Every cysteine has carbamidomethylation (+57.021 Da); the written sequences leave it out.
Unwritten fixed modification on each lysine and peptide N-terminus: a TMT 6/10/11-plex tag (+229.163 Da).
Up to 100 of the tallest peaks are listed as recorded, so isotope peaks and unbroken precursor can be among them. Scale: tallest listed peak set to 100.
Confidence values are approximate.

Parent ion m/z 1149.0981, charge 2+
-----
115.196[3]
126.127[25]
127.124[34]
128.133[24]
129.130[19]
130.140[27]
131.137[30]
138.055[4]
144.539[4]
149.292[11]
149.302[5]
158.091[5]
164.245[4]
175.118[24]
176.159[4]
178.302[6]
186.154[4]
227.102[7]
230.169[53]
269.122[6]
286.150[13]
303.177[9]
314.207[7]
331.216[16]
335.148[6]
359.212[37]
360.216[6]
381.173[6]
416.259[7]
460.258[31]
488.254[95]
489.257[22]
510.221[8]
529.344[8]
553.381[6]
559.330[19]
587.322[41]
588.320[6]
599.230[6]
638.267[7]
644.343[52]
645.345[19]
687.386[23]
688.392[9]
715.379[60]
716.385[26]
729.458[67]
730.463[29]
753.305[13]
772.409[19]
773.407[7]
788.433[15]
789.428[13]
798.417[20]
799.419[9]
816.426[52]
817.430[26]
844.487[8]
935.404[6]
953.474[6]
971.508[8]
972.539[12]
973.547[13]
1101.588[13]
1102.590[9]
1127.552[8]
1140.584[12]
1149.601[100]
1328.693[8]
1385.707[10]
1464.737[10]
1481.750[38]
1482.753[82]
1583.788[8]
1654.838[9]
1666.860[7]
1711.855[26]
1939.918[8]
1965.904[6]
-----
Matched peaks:
175.118,y1 +R
303.177,y2 +Q
416.259,y3 +L
529.344,y4 +L
729.458,y6 +SL
844.487,y7 +D
972.539,y8 +Q
1101.588,y9 +E
1481.750,y13
359.212,b1 +E
488.254,b2 +E
587.322,b3 +V
644.343,b4 +G
715.379,b5 +A
816.426,b6 +T
158.091,y1-NH3
286.150,y2-NH3
1464.737,y13-NH3
798.417,b6-H2O
331.216,a1
460.258,a2
559.330,a3
687.386,a5
788.433,a6
1140.584,parent-NH3²⁺
227.102,PE internal
314.207,SLL internal
381.173,PGPE internal
510.221,PGPEE internal
599.230,PEEQD internal
230.169,tag ion
126.127,tag reporter
127.124,tag reporter
128.133,tag reporter
129.130,tag reporter
130.140,tag reporter
131.137,tag reporter
360.216,b1 M+1
489.257,b2 M+1
588.320,b3 M+1
645.345,b4 M+1
688.392,a5 M+1
716.385,b5 M+1
730.463,y6 M+1
799.419,b6-H2O M+1
817.430,b6 M+1
973.547,y8 M+1
1102.590,y9 M+1
Candidates:
1. EEVGATPGPEEQDSLLLQR (99%)
Modifications: only the fixed ones; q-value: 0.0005

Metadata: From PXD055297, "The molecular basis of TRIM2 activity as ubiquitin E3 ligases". Species listed for the study: Homo sapiens and Mus musculus. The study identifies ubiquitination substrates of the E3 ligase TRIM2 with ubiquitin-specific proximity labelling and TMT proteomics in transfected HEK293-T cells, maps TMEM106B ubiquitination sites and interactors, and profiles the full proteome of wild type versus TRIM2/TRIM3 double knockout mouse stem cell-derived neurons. Conditions of this sample: method: TMT isobaric labelling, high pH reversed-phase fractionation, nanoLC-MS/MS DDA; fraction: fraction 3. Protease used: trypsin. Spectra were acquired by HCD fragmentation.